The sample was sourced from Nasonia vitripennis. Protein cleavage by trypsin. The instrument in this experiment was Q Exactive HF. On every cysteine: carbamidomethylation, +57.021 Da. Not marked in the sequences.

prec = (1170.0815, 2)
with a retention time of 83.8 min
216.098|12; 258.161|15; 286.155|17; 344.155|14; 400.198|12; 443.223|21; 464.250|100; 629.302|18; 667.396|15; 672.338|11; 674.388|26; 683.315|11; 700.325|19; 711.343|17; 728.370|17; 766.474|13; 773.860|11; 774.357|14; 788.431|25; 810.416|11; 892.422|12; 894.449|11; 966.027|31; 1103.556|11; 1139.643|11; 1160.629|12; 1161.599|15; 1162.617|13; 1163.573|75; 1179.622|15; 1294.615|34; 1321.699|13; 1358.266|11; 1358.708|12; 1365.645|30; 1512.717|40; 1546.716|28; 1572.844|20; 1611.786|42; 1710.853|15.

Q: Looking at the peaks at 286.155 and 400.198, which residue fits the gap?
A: A difference of 114.043 is observed; it matches asparagine (N), residue mass 114.043.

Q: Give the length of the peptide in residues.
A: 20 residues long.

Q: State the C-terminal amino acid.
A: Lysine (K).

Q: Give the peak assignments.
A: 464.250 = y4+; 674.388 = y6+; 788.431 = y7+; 1163.573 = y10+; 1294.615 = y11+; 1365.645 = y12+; 1512.717 = y13+; 1611.786 = y14+; 1710.853 = y15+; 286.155 = b2+; 400.198 = b3+; 629.302 = b5+; 728.370 = b6+; 711.343 = b6-NH3+; 810.416 = b7-NH3+; 258.161 = a2+; 216.098 = int NT; 344.155 = int NTQ; 443.223 = int VNTQ; 700.325 = int PYDNPI

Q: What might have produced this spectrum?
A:
* WVNTQVVFAMPYDNPIPGYK | 0.99

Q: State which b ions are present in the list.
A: b2, b3, b5 and b6.